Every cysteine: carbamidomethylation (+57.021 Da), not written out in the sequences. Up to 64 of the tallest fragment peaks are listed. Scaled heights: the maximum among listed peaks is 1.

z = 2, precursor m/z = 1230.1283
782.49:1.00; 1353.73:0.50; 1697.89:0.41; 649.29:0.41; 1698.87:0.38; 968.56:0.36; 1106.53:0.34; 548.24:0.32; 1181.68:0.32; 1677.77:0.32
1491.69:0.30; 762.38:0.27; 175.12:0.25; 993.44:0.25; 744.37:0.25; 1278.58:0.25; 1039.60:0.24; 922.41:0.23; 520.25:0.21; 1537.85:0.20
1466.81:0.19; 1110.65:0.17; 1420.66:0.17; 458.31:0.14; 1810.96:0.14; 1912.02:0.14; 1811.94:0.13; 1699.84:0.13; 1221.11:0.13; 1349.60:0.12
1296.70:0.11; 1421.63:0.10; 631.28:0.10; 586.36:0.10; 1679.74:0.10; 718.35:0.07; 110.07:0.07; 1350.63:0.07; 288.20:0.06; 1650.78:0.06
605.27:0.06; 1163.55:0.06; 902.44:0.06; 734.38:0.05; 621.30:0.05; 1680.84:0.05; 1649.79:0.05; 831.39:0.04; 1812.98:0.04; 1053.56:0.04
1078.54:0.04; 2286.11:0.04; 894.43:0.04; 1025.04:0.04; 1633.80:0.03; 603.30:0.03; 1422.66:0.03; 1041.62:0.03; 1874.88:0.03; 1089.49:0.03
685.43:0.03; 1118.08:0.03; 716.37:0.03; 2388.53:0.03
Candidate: [Gln->pyro-Glu]-QIEGHTICALGDAAAWPVQGLIR, very high, 99%
Modifications: cyclisation to pyroglutamate on the N-terminus
Calculated mass: 2458.2427 Da
Error: -0.3 ppm
Share of listed intensity explained: 84%
Cleavages seen: 20 of 22
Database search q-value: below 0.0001
Neutral mass: 2458.242 Da
Interpreted peaks:
imm H: 110.07
y1: 175.12
y2: 288.20
y4: 458.31
a5: 520.25
b5: 548.24
y5: 586.36
a6: 621.30
b6-18: 631.28
b6: 649.29
y6: 685.43
a7: 734.38
b7-18: 744.37
b7: 762.38
y7: 782.49
b8: 922.41
y8: 968.56
b9: 993.44
y19^2: 1025.04
y9: 1039.60
y20^2: 1053.56
a10: 1078.54
b10-17: 1089.49
b10: 1106.53
y10: 1110.65
y21^2: 1118.08
b11: 1163.55
y11: 1181.68
p-18^2: 1221.11
b12: 1278.58
y12: 1296.70
b13: 1349.60
y13: 1353.73
b14: 1420.66
y14: 1466.81
b15: 1491.69
y15: 1537.85
b16: 1677.77
y16-17: 1680.84
y16: 1697.89
y17: 1810.96
y18: 1912.02

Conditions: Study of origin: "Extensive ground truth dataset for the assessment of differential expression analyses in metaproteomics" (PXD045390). Protease for the digest: trypsin. MS instrument: Orbitrap Exploris 480 | fragmentation: HCD.